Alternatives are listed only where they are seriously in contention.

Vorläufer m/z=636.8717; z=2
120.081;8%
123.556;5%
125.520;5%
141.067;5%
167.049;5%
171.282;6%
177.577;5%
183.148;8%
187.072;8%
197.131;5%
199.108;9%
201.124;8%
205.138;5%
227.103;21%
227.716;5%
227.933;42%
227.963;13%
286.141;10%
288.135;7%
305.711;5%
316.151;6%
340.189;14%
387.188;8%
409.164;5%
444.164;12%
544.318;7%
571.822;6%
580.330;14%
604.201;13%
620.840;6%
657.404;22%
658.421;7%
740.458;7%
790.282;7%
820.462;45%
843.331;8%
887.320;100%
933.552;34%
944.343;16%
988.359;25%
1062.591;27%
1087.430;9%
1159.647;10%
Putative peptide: LPEIYLQLQR - very high, 99%
Precursor mass error: +4.0 ppm
Explained intensity: 31%
Backbone bonds with an ion: 6 of 9
Neutral mass: 1271.729 Da
Peaks accounted for:
y6+	820.462
y7+	933.552
y8+	1062.591
y5+	657.404
y9++	580.330
b3+	340.189
y9+	1159.647
a2+	183.148
y4+	544.318
y9-NH3++	571.822

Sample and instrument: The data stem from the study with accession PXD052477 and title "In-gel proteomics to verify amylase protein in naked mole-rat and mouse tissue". The study covers Mus musculus and Heterocephalus glaber. Sample conditions: extract: in-gel tryptic digest. Protein cleavage by trypsin. Spectra from Orbitrap Exploris 480, fragmentation method HCD.